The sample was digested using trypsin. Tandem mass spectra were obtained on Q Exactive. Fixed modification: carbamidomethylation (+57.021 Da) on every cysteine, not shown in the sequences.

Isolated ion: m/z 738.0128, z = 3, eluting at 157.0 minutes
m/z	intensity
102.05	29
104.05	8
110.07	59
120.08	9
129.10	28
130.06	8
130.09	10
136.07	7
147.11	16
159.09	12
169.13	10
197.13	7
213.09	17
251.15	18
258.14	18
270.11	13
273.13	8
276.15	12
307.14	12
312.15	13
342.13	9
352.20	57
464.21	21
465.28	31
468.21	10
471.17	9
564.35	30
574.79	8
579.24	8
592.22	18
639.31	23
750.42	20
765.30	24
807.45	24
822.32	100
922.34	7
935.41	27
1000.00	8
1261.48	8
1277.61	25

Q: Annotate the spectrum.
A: 822.32 y8 | 110.07 immonium H | 352.20 b3 | 465.28 b4 | 564.35 b5 | 102.05 immonium E | 129.10 y1-H2O | 935.41 y9 | 1277.61 b11 | 765.30 y7 | 807.45 b7 | 639.31 b11(2+) | 464.21 y4 | 750.42 b6 | 251.15 internal LH | 258.14 y2-H2O | 213.09 internal PD | 147.11 y1 | 270.11 internal GPD | 276.15 y2 | 159.09 immonium W | 468.21 y9(2+) | 130.09 y1-NH3 | 342.13 internal PDE | 471.17 internal PDEE | 579.24 y5 | 104.05 immonium M | 574.79 b10(2+) | 197.13 b2-H2O

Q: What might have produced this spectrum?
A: TLHLVWGPDEEIGGEDGMEK (high, 99%)

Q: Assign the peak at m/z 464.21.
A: That's y4 at m/z 464.21, in other words the last 4 residues (GMEK), charge 1+.

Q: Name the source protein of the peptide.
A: N-acyl-aliphatic-L-amino acid amidohydrolase (Bm17575, A0A4E9FDX0), residues 145 to 164.

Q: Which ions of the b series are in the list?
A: b3, b4, b5, b6, b7, b10 and b11.